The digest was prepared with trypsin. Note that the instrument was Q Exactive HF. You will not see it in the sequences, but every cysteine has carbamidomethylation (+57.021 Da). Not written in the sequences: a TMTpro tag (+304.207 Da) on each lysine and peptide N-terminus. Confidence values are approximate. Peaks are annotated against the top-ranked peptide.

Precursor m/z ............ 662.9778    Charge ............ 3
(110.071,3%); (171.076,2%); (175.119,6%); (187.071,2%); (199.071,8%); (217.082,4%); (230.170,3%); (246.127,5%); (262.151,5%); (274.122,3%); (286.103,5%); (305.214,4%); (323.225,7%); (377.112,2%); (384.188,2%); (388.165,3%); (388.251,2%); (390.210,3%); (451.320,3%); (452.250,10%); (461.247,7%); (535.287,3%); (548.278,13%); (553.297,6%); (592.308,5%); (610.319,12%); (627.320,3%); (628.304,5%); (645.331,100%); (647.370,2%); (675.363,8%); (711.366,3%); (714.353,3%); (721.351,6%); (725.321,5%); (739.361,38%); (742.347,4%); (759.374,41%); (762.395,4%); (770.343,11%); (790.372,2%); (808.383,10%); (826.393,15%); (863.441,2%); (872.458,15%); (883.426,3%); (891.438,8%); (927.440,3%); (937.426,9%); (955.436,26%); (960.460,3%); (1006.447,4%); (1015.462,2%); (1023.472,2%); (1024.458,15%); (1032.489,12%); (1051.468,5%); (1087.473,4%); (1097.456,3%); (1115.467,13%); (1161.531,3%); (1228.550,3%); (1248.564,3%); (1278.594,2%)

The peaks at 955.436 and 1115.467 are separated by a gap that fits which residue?
The gap is 160.031, which matches cysteine (C) with carbamidomethylation, residue mass 160.031.

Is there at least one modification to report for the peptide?
Yes, as follows: oxidation on M1.

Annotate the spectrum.
- y1, 175.12
- y2, 262.15
- y3, 390.21
- y4, 461.25
- y5, 548.28
- y6, 645.33
- y7, 759.37
- y8, 872.46
- y9, 1032.49
- y10, 1161.53
- y11, 1248.56
- b1, 452.25
- b2, 553.30
- b3, 610.32
- b4, 739.36
- b5, 826.39
- b6, 955.44
- b7, 1115.47
- b8, 1228.55
- y6-H2O, 627.32
- y6-NH3, 628.30
- y7-NH3, 742.35
- y9-NH3, 1015.46
- b2-H2O, 535.29
- b3-H2O, 592.31
- b4-CH4SO, 675.36
- b4-H2O, 721.35
- b5-CH4SO, 762.40
- b5-H2O, 808.38
- b6-CH4SO, 891.44
- b6-H2O, 937.43
- b7-CH4SO, 1051.47
- b7-H2O, 1097.46
- b9-CH4SO, 1278.59
- a4, 711.37
- a6, 927.44
- a7, 1087.47
- int. GE, 187.07
- int. ES-H2O, 199.07
- int. ES, 217.08
- int. CL-CO, 246.13
- int. CL, 274.12
- int. SEC, 377.11
- int. PSAQ, 384.19
- int. CLN, 388.17
- cleaved tag, 305.21

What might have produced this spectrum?
M(+15.99)TGESECLNPSAQSR 0.99

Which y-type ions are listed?
y1, y2, y3, y4, y5, y6, y7, y8, y9, y10 and y11.